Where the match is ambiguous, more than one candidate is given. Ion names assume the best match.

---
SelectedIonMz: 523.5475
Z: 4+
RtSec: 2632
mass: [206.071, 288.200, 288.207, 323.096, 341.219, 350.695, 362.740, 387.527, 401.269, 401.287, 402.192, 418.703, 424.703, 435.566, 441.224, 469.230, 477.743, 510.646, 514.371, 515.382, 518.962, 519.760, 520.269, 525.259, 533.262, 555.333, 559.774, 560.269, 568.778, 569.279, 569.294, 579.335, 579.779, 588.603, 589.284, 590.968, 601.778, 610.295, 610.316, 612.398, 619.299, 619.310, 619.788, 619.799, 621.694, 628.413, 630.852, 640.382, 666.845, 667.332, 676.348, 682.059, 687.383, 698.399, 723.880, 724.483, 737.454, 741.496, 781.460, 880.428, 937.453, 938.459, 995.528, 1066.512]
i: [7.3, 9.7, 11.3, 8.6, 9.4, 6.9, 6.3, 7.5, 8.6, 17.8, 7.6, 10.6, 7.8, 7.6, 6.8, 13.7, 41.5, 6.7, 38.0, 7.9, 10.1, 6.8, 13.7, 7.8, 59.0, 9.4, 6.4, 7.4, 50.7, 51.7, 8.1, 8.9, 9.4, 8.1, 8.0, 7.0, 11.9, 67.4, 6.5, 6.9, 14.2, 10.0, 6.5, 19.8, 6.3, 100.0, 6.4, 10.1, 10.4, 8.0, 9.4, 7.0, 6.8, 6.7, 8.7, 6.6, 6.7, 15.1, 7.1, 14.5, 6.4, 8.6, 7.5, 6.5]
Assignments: 288.200 = y2 | 401.287 = y3 | 514.371 = y4 | 628.413 = y5 | 741.496 = y6 | 579.335 = b5 | 880.428 = b8 | 937.453 = b9 | 469.230 = b9²⁺ | 533.262 = b10²⁺ | 568.778 = b11²⁺ | 619.299 = b12²⁺ | 362.740 = y6-NH3²⁺ | 676.348 = b6-H2O | 559.774 = b11-H2O²⁺ | 560.269 = b11-NH3²⁺ | 610.295 = b12-H2O²⁺ | 666.845 = b13-H2O²⁺ | 667.332 = b13-NH3²⁺ | 723.880 = b14-NH3²⁺ | 341.219 = internal LLN | 569.279 = b11²⁺ isotope | 619.799 = b12²⁺ isotope
Interpretation: ATLRHDADGQATLLNLLLR
Confidence in the match: 0.99
Modifications: none
Molecular formula: C90H155N29O28
Theoretical neutral mass: 2090.1596 Da
Precursor mass error: +0.6 ppm
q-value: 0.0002
Taxon: Mus musculus
Observed mass: 2090.161 Da

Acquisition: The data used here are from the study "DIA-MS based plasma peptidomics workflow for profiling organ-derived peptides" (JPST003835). The specimen is from Mus musculus. Recorded for this sample: material: liver; extract: endogenous peptide extract. The peptides were analyzed without enzymatic digestion. Data were collected on timsTOF HT.